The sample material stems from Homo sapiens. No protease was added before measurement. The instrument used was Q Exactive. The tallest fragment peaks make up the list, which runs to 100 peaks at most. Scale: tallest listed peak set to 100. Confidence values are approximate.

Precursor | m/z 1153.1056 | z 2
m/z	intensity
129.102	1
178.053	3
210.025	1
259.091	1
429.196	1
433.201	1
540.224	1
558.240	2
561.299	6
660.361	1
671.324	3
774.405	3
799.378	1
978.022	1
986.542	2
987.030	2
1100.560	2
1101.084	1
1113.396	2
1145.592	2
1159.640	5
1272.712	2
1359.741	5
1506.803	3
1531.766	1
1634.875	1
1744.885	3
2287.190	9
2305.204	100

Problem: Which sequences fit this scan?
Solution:
1. GLEEELQFSLGSKINVKVGGNS, 99%

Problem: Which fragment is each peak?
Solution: [(561.299, "y6"), (1159.640, "y12"), (1359.741, "y14"), (1506.803, "y15"), (1744.885, "b16"), (774.405, "y8"), (671.324, "b6"), (986.542, "b18++"), (558.240, "b5"), (1100.560, "b21++"), (1272.712, "y13"), (540.224, "b5-H2O"), (429.196, "b4"), (1531.766, "b14"), (660.361, "y7"), (799.378, "b7"), (1634.875, "y16"), (978.022, "b18-NH3++"), (433.201, "y5")]

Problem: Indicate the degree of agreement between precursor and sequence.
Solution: theoretical_mz=1153.1053; error=+0.2 ppm.

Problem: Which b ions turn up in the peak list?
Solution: b4, b5, b6, b7, b14, b16, b18 and b21.

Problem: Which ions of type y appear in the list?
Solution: y5, y6, y7, y8, y12, y13, y14, y15 and y16.

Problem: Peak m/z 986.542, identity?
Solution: The peak at m/z 986.542 belongs to b18++, i.e. the first 18 residues (GLEEELQFSLGSKINVKV), charge 2+.